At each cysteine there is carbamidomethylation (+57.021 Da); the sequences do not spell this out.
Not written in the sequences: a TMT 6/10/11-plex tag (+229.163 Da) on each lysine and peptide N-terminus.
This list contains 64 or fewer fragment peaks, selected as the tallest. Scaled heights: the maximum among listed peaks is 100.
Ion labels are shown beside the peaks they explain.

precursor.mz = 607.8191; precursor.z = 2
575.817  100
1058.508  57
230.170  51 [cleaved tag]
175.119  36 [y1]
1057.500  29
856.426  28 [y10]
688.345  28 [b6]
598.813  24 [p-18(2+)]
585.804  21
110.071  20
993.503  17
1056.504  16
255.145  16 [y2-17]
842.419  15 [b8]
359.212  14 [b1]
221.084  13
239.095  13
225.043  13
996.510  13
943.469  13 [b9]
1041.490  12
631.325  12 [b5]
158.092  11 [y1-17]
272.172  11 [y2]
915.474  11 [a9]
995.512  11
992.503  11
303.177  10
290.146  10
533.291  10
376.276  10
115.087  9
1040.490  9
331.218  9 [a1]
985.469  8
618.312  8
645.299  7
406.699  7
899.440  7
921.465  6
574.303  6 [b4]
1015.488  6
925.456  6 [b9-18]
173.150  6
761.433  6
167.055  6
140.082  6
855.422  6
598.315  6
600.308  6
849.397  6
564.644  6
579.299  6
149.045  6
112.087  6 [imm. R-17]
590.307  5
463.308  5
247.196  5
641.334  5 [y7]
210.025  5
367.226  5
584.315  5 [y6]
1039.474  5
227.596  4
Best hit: EGSAGGPGTPR
Estimated probability: 0.99
Elemental formula: C47[13C]4H84N15[15N]O18 | Cleavages seen: 7 of 10 | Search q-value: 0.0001 | Species: Mus musculus | Observed mass: 1213.624 Da | Order taken from the database: G2-A4, P7-G8

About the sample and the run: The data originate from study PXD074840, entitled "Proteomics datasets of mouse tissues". Sample origin: Mus musculus. Experimental condition: strain: C57BL/6N; sex: male and female mixed in TMT set. Protein cleavage by trypsin. MS instrument: Orbitrap Exploris 240 | fragmentation: HCD.